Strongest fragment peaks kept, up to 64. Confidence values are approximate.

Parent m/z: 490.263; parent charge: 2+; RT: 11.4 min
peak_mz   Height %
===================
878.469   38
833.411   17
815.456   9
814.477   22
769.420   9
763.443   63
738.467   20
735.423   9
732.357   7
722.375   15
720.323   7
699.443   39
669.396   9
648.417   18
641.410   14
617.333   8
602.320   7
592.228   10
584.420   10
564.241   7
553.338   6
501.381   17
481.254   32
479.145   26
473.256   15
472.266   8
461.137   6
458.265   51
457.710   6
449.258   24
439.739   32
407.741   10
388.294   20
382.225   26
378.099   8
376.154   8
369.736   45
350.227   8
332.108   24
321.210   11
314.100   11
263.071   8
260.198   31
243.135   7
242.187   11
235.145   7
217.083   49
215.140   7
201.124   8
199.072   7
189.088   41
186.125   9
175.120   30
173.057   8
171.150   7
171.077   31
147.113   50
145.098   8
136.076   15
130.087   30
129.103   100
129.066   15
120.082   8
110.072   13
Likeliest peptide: TDDM[+15.9949]IKIK
Estimated confidence: very high
PTMs: oxidation on M4; Elemental formula: C41H74N10O15S; Theoretical neutral mass: 978.5056 Da
Labelled peaks: {"129.103": "y1-H2O+", "130.087": "y1-NH3+", "147.113": "y1+", "189.088": "a2+", "199.072": "b2-H2O+", "217.083": "b2+", "242.187": "y2-H2O+", "260.198": "y2+", "263.071": "int DM[+15.9949]", "314.100": "b3-H2O+", "332.108": "b3+", "350.227": "y6-CH4SO++", "376.154": "int DM[+15.9949]I", "378.099": "int DDM[+15.9949]", "382.225": "y6++", "388.294": "y3+", "407.741": "y7-CH4SO++", "439.739": "y7++", "458.265": "parent-CH4SO++", "461.137": "b4-H2O+", "479.145": "b4+", "481.254": "parent-H2O++", "501.381": "y4+", "584.420": "y5-CH4SO+", "592.228": "b5+", "648.417": "y5+", "699.443": "y6-CH4SO+", "720.323": "b6+", "763.443": "y6+", "833.411": "b7+", "878.469": "y7+"}

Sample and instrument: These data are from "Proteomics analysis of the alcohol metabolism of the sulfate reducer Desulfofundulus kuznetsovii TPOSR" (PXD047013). Sample: Desulfofundulus sp. TPOSR. Recorded for this sample: strain: TPOSR (DSM 110707); genome: GCF_011393055.1; material: cells; treatment: lactate (20 mM) as electron donor; time: mid-exponential phase. Proteins were cut into peptides with trypsin. Mass spectrometer: Orbitrap Exploris 480. Fragmentation method: HCD.